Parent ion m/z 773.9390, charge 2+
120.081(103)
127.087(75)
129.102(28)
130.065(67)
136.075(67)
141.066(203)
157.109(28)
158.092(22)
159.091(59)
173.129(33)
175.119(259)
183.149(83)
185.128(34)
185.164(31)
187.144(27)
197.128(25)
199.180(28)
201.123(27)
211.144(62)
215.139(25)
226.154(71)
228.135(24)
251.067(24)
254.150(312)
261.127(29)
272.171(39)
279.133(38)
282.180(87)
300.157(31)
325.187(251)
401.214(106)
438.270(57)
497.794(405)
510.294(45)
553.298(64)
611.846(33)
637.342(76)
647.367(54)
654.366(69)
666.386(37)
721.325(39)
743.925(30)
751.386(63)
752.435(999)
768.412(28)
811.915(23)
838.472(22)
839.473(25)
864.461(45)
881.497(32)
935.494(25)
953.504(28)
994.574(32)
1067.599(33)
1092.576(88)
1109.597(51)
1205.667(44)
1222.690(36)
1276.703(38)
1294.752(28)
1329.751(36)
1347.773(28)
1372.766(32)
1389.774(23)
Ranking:
#1 (carb)-PLAIDLLNPRPER (confidence 80%)
Observed mass: 1545.863 Da
Peak identities: y1 175.119; y3 401.214; y5 654.366; y6 768.412; y7 881.497; y8 994.574; y8(2+) 497.794; y9 1109.597; y10 1222.690; y10(2+) 611.846; y11(2+) 647.367; b1 141.066; b2 254.150; b3 325.187; b4 438.270; b5 553.298; b6 666.386; b12 1372.766; y1-18 157.109; y1-17 158.092; y5-17 637.342; y6-17 751.386; y7-17 864.461; y9-17 1092.576; y10-17 1205.667; y11-17 1276.703; y12-17 1389.774; a2 226.154; int(LA) 185.128; int(LN) 228.135; int(AID) 300.157

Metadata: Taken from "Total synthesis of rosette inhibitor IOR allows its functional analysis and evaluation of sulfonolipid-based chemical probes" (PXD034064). Digestion of the proteins employed trypsin.